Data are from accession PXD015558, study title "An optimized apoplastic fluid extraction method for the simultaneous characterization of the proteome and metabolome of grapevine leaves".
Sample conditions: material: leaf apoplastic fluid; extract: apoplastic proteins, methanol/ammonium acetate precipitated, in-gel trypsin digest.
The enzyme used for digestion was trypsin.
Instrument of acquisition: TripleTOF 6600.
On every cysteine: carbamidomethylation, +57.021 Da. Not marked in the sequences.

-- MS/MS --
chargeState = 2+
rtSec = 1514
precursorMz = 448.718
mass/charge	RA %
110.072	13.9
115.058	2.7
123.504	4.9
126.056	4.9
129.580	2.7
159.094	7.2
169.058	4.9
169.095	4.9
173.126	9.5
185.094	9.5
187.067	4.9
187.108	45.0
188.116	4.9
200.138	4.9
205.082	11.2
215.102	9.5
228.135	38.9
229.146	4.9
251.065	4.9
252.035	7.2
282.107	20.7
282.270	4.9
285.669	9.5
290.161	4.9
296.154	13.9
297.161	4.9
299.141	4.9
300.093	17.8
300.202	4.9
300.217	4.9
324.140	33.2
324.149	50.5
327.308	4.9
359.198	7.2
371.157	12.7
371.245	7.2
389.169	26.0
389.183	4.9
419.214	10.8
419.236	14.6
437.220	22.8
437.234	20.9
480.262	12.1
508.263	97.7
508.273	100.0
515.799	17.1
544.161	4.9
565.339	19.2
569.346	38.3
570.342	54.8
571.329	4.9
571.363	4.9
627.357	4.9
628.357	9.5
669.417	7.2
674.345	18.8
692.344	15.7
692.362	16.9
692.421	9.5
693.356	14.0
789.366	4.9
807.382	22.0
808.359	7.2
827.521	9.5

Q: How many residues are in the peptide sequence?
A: Residues: 8.

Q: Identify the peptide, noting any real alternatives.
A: HWIAPSDA
Estimated confidence: firm, 99%

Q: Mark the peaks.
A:
508.26  b4
324.15  b2
389.17  y4
807.38  b7
437.23  b3
674.35  b6-H2O
692.34  b6
693.36  b6 iso1
110.07  imm. H
296.15  a2
371.16  y4-H2O
205.08  y2
419.21  b3-H2O
159.09  imm. W
187.07  y2-H2O
297.16  a2 iso1
789.37  b7-H2O

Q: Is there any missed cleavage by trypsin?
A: Missed cleavages: none.